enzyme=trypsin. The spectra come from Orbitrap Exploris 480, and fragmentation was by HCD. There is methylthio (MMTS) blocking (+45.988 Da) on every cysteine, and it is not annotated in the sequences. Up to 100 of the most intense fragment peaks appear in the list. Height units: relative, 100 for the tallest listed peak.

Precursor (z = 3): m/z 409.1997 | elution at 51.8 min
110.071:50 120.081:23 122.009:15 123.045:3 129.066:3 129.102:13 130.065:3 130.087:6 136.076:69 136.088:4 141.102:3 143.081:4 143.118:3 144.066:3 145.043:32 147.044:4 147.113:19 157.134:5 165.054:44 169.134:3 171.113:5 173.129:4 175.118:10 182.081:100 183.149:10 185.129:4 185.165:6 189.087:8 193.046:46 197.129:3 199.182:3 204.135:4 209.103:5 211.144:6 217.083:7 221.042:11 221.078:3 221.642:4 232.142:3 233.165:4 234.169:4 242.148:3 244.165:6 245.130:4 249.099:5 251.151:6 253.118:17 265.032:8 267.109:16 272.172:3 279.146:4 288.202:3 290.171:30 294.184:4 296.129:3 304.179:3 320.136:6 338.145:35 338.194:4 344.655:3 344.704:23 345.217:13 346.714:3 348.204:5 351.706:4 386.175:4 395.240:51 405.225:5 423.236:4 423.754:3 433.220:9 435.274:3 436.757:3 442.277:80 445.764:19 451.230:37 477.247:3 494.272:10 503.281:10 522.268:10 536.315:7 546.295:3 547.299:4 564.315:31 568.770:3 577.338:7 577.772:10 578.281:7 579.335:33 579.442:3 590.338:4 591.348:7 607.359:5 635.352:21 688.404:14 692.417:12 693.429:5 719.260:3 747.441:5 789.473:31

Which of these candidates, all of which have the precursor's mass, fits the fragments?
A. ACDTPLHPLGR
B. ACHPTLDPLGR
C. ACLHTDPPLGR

Candidate A. Matched b and y fragment ions: 14 for A, 7 for B and 7 for C.

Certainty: 99%
Matched peaks: [(110.07, "immonium H"), (175.12, "y1+"), (193.05, "a2+"), (221.04, "b2+"), (221.64, "y4++"), (232.14, "y2+"), (290.17, "y5++"), (346.71, "y6++"), (348.20, "internal-PLH"), (395.24, "y7++"), (405.23, "internal-HPLG"), (436.76, "y8-H2O++"), (442.28, "y4+"), (445.76, "y8++"), (494.27, "y9-H2O++"), (503.28, "y9++"), (568.77, "y10-H2O++"), (577.77, "y10++"), (579.34, "y5+"), (692.42, "y6+"), (789.47, "y7+")]